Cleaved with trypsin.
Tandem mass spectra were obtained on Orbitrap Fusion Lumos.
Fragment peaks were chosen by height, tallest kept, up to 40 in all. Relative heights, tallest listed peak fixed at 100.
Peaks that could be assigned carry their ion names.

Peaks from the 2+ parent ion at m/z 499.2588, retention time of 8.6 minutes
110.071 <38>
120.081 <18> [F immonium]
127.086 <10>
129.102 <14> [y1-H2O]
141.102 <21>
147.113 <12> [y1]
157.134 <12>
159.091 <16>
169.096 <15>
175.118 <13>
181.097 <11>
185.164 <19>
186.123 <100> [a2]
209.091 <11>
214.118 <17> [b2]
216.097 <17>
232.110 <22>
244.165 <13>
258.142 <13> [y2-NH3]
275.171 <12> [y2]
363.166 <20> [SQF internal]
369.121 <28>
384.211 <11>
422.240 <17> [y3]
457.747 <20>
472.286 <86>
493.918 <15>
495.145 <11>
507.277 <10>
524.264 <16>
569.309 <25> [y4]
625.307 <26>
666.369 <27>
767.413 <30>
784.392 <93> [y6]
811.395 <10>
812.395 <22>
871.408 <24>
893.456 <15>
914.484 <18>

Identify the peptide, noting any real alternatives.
{"NVSQFFQK": "99%"}

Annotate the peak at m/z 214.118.
Ion b2 is the peak at m/z 214.118: the first 2 residues (NV), charge 1+.

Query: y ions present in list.
y1, y2, y3, y4 and y6.

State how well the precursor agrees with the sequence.
theoretical_mz=499.2587; error=+0.2 ppm.